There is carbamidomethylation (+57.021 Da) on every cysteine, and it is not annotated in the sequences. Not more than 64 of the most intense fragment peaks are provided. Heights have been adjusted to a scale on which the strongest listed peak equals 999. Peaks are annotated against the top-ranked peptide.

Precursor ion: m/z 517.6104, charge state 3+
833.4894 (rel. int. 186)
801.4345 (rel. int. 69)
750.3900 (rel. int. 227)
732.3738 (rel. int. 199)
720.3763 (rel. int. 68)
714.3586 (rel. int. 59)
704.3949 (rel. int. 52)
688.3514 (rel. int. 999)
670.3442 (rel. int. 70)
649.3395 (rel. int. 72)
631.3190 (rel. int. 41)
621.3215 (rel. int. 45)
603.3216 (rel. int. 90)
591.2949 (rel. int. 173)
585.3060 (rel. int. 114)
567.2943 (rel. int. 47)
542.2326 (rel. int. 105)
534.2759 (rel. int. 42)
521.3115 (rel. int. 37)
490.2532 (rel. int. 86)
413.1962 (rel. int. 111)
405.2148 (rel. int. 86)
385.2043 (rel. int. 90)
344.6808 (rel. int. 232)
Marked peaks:
* 344.6808 = y6++
* 405.2148 = b3
* 490.2532 = y4
* 585.3060 = b5-H2O
* 591.2949 = y5
* 603.3216 = b5
* 670.3442 = y6-H2O
* 688.3514 = y6
* 732.3738 = b6-H2O
* 750.3900 = b6
* 801.4345 = y7
Ranking:
- EKFPTFLPTDVEK (0.99)
Explained intensity: 71%
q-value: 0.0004
Precursor neutral mass: 1549.809 Da

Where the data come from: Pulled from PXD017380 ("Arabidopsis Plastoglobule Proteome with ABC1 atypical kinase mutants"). Sample source (organism): Arabidopsis thaliana. Sample details: strain: Col-0; time: 2.5 weeks growth; medium: soil, 16 hour photoperiod. Digestion enzyme: trypsin. The mass spectrometer used for acquisition was Q Exactive.